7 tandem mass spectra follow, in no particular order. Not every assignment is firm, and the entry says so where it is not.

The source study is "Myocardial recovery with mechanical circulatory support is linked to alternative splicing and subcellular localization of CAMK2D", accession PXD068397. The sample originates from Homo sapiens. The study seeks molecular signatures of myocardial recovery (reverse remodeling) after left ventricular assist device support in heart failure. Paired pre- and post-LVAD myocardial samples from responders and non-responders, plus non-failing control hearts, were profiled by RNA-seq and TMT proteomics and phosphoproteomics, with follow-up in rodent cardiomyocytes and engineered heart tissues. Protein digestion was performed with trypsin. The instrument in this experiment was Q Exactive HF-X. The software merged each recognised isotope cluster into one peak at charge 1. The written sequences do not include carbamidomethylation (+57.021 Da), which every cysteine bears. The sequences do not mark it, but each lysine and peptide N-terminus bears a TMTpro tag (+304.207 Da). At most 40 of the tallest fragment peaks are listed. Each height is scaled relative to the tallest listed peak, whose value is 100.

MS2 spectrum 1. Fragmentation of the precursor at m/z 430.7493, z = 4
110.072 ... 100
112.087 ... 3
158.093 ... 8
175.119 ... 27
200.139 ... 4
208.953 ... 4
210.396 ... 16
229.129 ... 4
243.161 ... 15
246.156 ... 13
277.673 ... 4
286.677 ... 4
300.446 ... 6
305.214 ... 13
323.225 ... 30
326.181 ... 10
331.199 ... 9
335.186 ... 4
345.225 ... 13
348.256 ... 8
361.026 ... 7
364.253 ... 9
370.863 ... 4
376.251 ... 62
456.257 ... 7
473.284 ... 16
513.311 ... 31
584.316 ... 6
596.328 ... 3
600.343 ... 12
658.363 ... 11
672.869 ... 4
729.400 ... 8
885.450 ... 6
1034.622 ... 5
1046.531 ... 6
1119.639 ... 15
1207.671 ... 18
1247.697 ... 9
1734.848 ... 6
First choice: no reliable match

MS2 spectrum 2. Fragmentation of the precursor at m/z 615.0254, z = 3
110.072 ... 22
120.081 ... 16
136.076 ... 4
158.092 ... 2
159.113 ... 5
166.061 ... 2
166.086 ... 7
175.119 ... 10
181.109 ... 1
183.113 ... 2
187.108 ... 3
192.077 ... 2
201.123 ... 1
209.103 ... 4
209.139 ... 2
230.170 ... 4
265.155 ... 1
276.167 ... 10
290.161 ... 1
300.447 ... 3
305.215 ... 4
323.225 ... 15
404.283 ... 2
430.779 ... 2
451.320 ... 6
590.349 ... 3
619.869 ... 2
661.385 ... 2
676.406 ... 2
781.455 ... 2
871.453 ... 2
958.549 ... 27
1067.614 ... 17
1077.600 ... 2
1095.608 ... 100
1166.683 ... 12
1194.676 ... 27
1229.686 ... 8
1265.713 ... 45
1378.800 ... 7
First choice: no confident match

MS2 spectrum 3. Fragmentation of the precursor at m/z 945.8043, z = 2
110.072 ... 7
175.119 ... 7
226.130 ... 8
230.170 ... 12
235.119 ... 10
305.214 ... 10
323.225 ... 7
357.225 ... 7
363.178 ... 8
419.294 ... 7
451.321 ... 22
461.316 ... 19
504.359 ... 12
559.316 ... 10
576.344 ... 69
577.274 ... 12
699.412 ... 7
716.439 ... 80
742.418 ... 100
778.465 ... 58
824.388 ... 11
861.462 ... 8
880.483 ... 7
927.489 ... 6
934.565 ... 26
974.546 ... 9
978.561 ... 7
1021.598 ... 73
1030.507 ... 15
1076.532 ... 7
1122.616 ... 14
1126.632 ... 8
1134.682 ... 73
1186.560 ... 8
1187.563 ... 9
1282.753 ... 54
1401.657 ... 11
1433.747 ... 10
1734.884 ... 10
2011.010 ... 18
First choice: no peptide assigned

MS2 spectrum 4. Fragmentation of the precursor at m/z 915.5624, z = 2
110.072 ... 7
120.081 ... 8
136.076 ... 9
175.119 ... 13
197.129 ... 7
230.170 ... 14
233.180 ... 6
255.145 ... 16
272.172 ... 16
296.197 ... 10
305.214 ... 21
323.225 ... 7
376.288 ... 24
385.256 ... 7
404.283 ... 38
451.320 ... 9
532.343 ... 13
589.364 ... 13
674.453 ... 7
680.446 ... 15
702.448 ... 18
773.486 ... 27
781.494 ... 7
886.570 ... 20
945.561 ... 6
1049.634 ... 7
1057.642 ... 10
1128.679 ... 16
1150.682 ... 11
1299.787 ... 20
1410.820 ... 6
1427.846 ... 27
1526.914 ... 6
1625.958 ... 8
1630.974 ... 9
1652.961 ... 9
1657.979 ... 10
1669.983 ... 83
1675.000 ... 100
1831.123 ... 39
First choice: unknown

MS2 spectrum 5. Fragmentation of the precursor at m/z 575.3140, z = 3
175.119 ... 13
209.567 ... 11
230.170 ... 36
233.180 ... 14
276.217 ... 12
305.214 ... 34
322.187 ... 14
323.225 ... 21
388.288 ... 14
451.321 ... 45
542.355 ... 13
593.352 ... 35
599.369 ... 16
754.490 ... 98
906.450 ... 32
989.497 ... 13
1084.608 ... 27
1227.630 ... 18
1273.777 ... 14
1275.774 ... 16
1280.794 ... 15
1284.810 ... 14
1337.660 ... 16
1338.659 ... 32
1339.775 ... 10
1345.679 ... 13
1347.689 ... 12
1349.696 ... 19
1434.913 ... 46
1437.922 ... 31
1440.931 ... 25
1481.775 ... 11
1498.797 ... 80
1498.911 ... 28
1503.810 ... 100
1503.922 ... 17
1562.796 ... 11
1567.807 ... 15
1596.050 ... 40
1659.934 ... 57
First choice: unidentified

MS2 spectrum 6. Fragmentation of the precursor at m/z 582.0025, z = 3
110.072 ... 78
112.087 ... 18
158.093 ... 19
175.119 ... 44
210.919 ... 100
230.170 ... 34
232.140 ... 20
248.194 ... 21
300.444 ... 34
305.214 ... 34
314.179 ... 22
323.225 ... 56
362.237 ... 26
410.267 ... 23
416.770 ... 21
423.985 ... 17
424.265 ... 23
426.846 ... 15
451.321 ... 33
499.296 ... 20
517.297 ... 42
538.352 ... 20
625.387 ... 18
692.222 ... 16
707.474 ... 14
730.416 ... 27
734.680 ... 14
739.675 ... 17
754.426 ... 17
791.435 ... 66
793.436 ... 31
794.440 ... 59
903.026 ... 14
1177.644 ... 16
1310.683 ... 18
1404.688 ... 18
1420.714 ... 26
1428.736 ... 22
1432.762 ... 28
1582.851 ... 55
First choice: not identified

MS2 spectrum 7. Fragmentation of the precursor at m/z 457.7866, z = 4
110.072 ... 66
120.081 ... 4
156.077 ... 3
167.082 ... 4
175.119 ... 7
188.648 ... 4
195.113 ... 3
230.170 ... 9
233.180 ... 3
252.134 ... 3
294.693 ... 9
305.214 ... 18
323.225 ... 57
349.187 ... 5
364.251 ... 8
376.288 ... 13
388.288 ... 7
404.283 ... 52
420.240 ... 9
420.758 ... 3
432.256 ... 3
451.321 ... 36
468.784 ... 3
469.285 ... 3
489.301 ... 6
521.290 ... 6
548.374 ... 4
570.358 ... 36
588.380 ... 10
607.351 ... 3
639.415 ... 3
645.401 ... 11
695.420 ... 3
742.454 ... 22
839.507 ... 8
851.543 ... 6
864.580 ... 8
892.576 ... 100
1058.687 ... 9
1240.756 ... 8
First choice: no peptide assigned